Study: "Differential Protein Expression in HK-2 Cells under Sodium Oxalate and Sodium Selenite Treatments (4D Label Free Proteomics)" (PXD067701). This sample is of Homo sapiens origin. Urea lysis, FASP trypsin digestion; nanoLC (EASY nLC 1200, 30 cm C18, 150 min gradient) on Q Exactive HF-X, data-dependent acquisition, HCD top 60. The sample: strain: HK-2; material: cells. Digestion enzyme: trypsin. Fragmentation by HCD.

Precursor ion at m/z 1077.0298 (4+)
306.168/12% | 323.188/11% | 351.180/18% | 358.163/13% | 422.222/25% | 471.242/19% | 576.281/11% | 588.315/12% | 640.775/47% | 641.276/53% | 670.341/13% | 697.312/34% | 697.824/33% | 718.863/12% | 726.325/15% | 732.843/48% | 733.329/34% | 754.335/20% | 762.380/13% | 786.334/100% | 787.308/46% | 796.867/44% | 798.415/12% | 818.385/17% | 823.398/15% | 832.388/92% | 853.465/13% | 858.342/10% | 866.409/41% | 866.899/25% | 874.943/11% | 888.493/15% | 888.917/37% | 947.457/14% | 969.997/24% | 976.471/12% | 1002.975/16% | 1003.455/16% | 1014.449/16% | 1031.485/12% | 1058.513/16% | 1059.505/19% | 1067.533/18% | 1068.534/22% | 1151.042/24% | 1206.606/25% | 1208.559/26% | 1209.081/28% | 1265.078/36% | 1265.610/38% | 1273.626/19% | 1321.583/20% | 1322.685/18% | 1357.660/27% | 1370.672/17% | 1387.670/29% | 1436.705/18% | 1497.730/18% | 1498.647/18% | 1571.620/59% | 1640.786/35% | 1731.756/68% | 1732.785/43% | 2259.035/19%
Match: AAAHAFESNDHELAQAIIDGANITLPHGALTEC(cam)YDELGNR - fairly confident
Modifications: carbamidomethylation on C33; Formula: C184H282N54O64S; Precursor error: +16.4 ppm; Bonds covered: 13 of 39; Species: Homo sapiens
Peak assignments: 351.18 [b4]; 358.16 [int DEL]; 422.22 [b5]; 588.32 [y5]; 640.78 [b12++]; 641.28 [b12++ M+1]; 697.31 [b13++]; 796.87 [b15++]; 832.39 [b16++]; 866.41 [y7]; 888.92 [b17++]; 1002.98 [b19++]; 1031.49 [b20++]; 1151.04 [y21++]; 1208.56 [y22++]; 1731.76 [y15]